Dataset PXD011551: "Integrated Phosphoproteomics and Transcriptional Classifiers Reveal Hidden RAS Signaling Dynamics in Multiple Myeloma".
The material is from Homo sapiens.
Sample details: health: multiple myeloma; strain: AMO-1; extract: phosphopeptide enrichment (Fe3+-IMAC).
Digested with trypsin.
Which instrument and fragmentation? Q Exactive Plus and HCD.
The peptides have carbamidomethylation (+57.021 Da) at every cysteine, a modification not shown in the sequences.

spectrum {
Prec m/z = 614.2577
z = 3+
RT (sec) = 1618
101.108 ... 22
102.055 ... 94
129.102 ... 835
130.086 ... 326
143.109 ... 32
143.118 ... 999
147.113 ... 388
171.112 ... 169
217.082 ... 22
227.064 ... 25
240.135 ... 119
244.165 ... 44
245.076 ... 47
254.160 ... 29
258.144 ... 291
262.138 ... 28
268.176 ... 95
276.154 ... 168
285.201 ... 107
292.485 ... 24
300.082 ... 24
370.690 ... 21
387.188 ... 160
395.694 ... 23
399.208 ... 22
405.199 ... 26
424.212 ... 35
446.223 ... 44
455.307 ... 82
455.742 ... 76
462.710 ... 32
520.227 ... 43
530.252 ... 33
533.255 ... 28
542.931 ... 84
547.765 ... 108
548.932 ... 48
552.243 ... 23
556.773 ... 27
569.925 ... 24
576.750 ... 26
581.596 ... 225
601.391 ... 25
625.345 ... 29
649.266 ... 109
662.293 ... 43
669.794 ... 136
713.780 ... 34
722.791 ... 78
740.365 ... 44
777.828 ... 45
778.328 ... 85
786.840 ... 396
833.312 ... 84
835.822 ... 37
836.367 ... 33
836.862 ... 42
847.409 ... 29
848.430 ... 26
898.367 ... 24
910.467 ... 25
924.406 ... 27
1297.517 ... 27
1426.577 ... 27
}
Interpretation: AVKRPNEDS(ph)DEDEEK
Posterior probability: 99%
Monoisotopic mass: 1839.7524 Da
Precursor error: -0.6 ppm
Species: Homo sapiens
Neutral mass: 1839.751 Da
Annotated peaks:
* 101.11 = Imm-K
* 102.06 = Imm-E
* 129.10 = y1-H2O+
* 130.09 = y1-NH3+
* 143.12 = a2+
* 147.11 = y1+
* 171.11 = b2+
* 217.08 = int ED-CO
* 227.06 = int ED-H2O
* 245.08 = int ED
* 254.16 = int RP
* 258.14 = y2-H2O+
* 268.18 = b5-NH3++
* 276.15 = y2+
* 285.20 = int KR
* 387.19 = y3-H2O+
* 405.20 = y3+
* 455.31 = b4+
* 455.74 = b8++
* 520.23 = y4+
* 547.77 = b10-H3PO4++
* 581.60 = parent-H3PO4+++
* 649.27 = y5+
* 669.79 = b12-H3PO4++
* 722.79 = y12-H3PO4++
* 786.84 = y13-H3PO4++
* 833.31 = y7-H3PO4+
* 835.82 = y13++
* 836.37 = y14-H3PO4++
* 836.86 = y14-H3PO4++ 13C
* 910.47 = b8+